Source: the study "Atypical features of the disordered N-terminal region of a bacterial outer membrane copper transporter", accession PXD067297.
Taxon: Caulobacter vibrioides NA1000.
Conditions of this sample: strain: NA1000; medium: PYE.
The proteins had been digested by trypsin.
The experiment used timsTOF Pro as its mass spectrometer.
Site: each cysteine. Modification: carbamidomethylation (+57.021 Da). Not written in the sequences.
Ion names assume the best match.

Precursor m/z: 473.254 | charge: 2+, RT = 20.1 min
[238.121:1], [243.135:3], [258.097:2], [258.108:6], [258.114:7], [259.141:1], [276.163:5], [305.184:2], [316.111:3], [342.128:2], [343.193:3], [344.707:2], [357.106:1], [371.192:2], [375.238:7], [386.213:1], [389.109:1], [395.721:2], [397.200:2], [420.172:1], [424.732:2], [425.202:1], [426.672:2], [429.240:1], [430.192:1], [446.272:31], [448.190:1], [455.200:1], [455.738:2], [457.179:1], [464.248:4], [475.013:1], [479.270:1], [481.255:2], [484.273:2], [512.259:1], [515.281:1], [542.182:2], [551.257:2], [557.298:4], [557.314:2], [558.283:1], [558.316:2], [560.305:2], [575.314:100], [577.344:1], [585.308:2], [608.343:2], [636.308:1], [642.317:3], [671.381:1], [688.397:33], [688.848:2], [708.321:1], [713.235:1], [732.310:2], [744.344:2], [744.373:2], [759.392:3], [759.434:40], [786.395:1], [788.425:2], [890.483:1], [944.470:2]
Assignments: 276.163 -> y2 +TR, 375.238 -> y3 +V, 446.272 -> y4 +A, 575.314 -> y5 +E, 688.397 -> y6 +L, 759.434 -> y7 +A, 258.108 -> b3 +GEA, 371.192 -> b4 +L, 259.141 -> y2-17, 429.240 -> y4-17, 557.298 -> y5-18, 558.283 -> y5-17, 464.248 -> p-18^2, 243.135 -> int LE
Interpretation: GEALEAVTR
Probability: 99%
Matched intensity: 73% | Backbone bonds with an ion: 6 of 8 | Taxon: Caulobacter vibrioides | Observed mass: 944.493 Da